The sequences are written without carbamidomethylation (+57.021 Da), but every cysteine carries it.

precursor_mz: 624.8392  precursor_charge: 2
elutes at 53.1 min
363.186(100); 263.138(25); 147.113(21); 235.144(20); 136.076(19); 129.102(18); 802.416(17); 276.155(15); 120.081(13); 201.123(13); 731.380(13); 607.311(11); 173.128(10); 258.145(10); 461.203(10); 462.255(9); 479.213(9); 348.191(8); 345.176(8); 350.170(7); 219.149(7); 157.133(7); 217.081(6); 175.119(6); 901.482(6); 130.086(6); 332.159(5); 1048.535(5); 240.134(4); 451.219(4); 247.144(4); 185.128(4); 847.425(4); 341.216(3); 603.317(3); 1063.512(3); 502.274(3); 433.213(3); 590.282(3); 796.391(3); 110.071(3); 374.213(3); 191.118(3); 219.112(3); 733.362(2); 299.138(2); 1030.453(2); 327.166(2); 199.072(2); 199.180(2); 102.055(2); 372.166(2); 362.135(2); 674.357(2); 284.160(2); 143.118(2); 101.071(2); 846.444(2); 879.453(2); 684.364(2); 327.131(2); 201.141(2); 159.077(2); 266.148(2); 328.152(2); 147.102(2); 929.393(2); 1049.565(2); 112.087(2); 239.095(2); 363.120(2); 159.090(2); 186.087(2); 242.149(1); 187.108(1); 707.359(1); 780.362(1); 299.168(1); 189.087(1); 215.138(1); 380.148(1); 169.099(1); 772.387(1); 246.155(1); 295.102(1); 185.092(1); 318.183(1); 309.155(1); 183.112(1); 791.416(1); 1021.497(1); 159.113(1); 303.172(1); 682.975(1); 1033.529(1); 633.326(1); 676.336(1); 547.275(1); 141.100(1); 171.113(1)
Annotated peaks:
175.119 → y1
502.274 → y5
603.317 → y6
674.357 → y7
731.380 → y8
802.416 → y9
901.482 → y10
201.123 → b2
348.191 → b3
183.112 → b2-H2O
173.128 → a2
112.087 → R-NH3 immonium
120.081 → F immonium
Leading candidate: TVFVAGATGNVGR
Chance of being right: 99%
Calculated mass: 1247.6622 Da
Mass error: +1.3 ppm
Share of listed intensity explained: 18%
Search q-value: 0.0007
Observed mass: 1247.664 Da
Stretches of unproven order: T1-V2, G9-G12

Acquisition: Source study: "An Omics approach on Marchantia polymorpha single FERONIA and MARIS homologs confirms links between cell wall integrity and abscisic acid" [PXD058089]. Biological source: Marchantia polymorpha. The proteins had been digested by trypsin. Measured on Q Exactive Plus (HCD).